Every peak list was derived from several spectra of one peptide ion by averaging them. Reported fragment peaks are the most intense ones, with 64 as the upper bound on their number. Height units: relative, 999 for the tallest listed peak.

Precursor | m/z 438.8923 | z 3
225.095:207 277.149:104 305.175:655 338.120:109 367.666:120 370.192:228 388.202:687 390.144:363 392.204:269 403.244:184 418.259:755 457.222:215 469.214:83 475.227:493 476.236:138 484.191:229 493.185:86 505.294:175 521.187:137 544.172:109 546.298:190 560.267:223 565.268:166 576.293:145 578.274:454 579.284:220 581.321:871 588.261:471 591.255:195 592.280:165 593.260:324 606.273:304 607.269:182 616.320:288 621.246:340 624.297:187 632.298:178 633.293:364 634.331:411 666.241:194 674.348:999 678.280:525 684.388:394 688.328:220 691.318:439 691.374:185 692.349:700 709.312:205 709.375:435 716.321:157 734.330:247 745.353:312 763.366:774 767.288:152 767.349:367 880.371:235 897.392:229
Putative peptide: LHHSMQYLSAK
Confidence: almost certain
Molecular formula: C58H91N17O16S | Monoisotopic mass: 1313.6550 Da | Cleavages seen: 6 of 10
Matched peaks: y3 +SAK 305.18, y4 +L 418.26, y5 +Y 581.32, y6 +Q 709.38, b3 +LHH 388.20, b4 +S 475.23, b5 +M 606.27, b6 +Q 734.33, b6++ 367.67, b7 +Y 897.39, y6-H2O 691.37, y6-NH3 692.35, y10-H2O++ 592.28, b3-H2O 370.19, b4-H2O 457.22, b5-H2O 588.26, b6-H2O 716.32, b7-NH3 880.37, a5 578.27, internal HS 225.10, internal YL 277.15, internal HSMQ 484.19, internal HHSM 493.19, b4 M+1 476.24, a5 M+1 579.28, b5 M+1 607.27

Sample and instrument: Sample from Zea mays. The method of fragmentation was CID.